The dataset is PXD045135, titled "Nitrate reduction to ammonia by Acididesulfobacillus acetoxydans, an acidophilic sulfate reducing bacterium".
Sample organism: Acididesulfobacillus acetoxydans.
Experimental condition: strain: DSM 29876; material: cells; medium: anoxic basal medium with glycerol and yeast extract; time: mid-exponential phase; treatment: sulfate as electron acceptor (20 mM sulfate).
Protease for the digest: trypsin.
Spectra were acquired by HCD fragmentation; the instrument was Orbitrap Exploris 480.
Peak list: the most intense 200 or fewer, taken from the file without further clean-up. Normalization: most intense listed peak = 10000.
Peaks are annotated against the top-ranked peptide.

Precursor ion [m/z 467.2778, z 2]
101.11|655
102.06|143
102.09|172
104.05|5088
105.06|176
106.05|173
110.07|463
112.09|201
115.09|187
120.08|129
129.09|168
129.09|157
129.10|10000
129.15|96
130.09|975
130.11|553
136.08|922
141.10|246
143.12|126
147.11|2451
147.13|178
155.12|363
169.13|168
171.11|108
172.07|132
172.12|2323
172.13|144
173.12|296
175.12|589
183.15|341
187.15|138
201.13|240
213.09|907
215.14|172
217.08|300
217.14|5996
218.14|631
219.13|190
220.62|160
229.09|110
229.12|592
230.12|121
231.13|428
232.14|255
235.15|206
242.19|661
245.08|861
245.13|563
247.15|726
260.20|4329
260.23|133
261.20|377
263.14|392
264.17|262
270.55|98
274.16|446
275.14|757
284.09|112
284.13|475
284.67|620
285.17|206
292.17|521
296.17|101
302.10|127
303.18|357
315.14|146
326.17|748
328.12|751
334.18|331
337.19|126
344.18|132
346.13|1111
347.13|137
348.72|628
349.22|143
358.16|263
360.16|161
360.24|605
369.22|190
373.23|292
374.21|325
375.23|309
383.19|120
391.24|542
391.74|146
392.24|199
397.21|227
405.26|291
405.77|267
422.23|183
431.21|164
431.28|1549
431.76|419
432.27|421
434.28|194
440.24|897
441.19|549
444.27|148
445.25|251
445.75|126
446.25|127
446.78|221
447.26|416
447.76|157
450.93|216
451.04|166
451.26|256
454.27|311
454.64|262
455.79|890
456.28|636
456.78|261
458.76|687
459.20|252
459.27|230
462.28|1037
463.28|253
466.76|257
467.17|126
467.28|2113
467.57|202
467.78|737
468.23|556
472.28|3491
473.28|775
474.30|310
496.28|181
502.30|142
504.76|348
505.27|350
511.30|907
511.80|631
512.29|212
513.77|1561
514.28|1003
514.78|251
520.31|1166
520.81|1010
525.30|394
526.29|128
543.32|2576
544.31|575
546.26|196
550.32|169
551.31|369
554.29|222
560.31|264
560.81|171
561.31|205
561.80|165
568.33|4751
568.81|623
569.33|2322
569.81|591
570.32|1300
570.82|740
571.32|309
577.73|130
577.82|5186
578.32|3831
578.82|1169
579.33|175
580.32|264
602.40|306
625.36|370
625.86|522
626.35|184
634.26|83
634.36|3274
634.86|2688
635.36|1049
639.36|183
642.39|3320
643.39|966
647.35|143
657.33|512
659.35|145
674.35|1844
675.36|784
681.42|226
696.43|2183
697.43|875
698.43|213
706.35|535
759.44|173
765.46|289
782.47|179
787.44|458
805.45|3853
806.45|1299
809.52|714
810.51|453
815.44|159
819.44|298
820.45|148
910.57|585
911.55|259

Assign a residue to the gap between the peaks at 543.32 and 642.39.
The spacing comes out at 99.07. That corresponds to valine (V), residue mass 99.07.

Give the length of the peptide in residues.
It contains 8 residues.

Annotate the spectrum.
129.10 is y1-H2O; 260.20 is y2; 805.45 is y7; 472.28 is y4; 642.39 is y6; 543.32 is y5; 147.11 is y1; 674.35 is b6; 806.45 is y7 iso1; 462.28 is b4; 130.09 is y1-NH3; 643.39 is y6 iso1; 136.08 is immonium Y; 675.36 is b6 iso1; 473.28 is y4 iso1; 275.14 is b2-NH3; 326.17 is int PDL; 458.76 is precursor-NH3(2+); 242.19 is y2-H2O; 101.11 is a1; 130.11 is y1-H2O iso1; 391.24 is b3; 292.17 is b2; 657.33 is b6-NH3; 284.13 is int APD; 787.44 is b7; 274.16 is b2-H2O; 525.30 is y5-H2O; 261.20 is y2 iso1; 625.36 is y6-NH3; 334.18 is int YVA; 374.21 is b3-NH3; 454.27 is y4-H2O; 375.23 is y3; 373.23 is b3-H2O; 264.17 is a2; 463.28 is b4 iso1; 445.25 is b4-NH3; 397.21 is int APDL; 392.24 is b3 iso1; 434.28 is a4; 759.44 is a7; 444.27 is b4-H2O; 526.29 is y5-NH3; 446.25 is b4-NH3 iso1; 383.19 is int VAPD

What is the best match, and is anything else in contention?
KYVAPDLK
Estimated probability: 0.99
Looks chimeric with: MLDETLKHAGRK/3 at m/z 466.92, with 245.13 is b2; 360.16 is b3; 360.24 is y3; 431.28 is y4; 568.33 is y5; 696.43 is y6; 809.52 is y7; 910.57 is y8